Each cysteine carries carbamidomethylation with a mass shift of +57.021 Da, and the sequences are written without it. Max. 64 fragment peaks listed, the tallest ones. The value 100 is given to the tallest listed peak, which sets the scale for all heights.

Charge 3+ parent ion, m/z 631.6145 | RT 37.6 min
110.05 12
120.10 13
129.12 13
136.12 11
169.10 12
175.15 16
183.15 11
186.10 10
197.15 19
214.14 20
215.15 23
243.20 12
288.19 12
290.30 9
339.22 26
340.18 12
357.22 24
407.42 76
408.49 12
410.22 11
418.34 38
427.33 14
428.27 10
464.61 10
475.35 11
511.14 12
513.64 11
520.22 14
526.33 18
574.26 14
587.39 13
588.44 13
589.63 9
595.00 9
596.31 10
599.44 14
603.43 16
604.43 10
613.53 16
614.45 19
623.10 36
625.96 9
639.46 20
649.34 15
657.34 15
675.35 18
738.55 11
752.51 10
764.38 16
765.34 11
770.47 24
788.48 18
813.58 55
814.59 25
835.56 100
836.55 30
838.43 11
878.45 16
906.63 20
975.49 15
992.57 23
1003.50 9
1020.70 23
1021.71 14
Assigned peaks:
175.15  y1 +R
290.30  y2 +D
520.22  y4 +ET
649.34  y5 +E
764.38  y6 +D
878.45  y7 +N
992.57  y8 +N
813.58  y14 2+
675.35  b6
788.48  b7 +L
623.10  b11 2+
975.49  y8-NH3
657.34  b6-H2O
770.47  y13 2+ or b7-H2O
625.96  prec-H2O 3+
110.05  immonium H
136.12  immonium Y
Match: EHSYASLINNDEETDR - 0.99
Mods: none; Monoisotopic mass: 1891.8184 Da; Mass error: +1.7 ppm; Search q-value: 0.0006; Source protein: Prohibitin family protein, putative (TGME49_221850, S8F805); Location: 156-171; Organism: Toxoplasma gondii

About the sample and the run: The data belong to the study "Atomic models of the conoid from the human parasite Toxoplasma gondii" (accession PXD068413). The sample originates from Toxoplasma gondii. Peptides were generated by digestion with trypsin. Acquisition instrument: Orbitrap Eclipse. Fragment m/z values are accurate only to about 0.5.